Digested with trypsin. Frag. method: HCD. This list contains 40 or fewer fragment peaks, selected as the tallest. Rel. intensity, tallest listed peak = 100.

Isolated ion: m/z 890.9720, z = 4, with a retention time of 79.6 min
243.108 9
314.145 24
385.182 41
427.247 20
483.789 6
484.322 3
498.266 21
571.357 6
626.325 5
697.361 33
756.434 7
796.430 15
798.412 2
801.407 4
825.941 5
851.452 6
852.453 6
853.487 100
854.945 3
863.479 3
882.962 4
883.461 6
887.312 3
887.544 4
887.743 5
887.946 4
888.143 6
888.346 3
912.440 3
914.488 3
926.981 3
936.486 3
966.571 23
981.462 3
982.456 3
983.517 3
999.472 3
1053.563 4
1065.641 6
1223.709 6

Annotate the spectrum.
484.322 is y4 | 571.357 is y5 +S | 756.434 is y7 +GQ | 853.487 is y8 +P | 427.247 is y8++ | 966.571 is y9 +L | 483.789 is y9++ | 1065.641 is y10 +V | 1223.709 is y12 +GT | 825.941 is y16++ | 882.962 is y18++ +GG | 243.108 is b2 +[Carbamyl]-AQ | 314.145 is b3 +A | 385.182 is b4 +A | 498.266 is b5 +L | 626.325 is b6 +Q | 697.361 is b7 +A | 796.430 is b8 +V | 883.461 is b9 +S | 1053.563 is b11 +AV | 936.486 is b10-H2O

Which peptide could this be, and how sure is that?
1. [Carbamyl]-AQAALQAVSAVQSGSLALSGGPSNEGTVLPGQSPVLR, probability 0.99

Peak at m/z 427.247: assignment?
m/z 427.247 is y8++: the last 8 residues (PGQSPVLR), charge 2+.

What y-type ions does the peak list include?
y4, y5, y7, y8, y9, y10, y12, y16 and y18.

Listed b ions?
b2, b3, b4, b5, b6, b7, b8, b9 and b11.